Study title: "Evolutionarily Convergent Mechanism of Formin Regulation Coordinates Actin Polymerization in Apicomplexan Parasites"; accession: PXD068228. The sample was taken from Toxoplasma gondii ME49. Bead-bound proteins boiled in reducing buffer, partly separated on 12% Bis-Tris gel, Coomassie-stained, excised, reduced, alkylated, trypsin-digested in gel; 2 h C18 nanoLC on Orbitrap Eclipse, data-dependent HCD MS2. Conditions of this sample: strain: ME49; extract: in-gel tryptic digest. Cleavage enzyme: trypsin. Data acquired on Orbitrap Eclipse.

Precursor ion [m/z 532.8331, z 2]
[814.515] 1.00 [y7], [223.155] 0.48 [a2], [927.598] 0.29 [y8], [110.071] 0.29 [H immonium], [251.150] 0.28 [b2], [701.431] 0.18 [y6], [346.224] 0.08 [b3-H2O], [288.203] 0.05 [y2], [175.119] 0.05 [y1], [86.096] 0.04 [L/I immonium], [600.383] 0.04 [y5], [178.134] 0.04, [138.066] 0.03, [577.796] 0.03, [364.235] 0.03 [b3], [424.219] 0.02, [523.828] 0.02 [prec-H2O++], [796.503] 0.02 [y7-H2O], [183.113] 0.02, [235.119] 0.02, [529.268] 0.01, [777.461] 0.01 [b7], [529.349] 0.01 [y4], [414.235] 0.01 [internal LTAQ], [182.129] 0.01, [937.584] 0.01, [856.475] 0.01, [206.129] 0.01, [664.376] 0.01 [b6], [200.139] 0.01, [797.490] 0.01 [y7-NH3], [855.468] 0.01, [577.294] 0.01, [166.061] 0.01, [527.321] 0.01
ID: HLLTAQLIR, probability 50%; HILTAQLIR, probability 50%
The I/L forms fit the peaks equally well.
Precursor neutral mass: 1063.652 Da